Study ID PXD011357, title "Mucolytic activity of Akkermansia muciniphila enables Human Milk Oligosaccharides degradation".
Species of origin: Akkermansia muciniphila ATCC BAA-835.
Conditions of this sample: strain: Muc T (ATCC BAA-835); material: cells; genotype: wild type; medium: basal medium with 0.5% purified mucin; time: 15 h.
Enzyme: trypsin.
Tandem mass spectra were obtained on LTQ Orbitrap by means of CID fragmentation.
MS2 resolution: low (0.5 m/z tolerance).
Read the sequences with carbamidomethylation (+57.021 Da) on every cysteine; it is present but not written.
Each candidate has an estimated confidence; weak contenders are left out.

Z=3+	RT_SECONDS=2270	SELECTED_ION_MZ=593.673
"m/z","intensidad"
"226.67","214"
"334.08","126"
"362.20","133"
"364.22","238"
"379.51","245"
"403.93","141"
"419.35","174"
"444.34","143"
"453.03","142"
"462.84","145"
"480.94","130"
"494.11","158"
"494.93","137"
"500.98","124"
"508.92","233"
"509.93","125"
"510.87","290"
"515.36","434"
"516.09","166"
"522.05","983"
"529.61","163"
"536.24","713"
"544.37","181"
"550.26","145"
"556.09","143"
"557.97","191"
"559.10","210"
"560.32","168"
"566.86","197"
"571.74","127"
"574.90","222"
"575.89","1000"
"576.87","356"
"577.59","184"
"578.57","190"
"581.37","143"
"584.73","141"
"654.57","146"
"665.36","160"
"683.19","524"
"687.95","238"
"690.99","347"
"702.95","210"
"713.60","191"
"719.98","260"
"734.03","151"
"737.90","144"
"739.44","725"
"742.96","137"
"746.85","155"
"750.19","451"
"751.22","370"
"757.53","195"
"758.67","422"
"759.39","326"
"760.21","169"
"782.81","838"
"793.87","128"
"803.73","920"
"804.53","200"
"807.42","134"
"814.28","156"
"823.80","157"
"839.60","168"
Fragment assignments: y6 758.67 | y9++ +TAV 515.36 | y10++ +L 571.74 | y14++ 782.81
Suggested sequence: LTPEPVLTAVQVDQLR, 0.85; alternatively another sequence or form, 0.15
PTMs: none
Chemical formula: C79H135N21O25
Calculated monoisotopic mass: 1777.9938 Da
Cleavages seen: 4 of 15
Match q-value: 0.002
From protein: RNA helicase (Amuc_0452, B2UNH8)
Species: Akkermansia muciniphila
Order not fixed by the main ion series: L1-T2, P3-V6, T8-V10, Q11-R16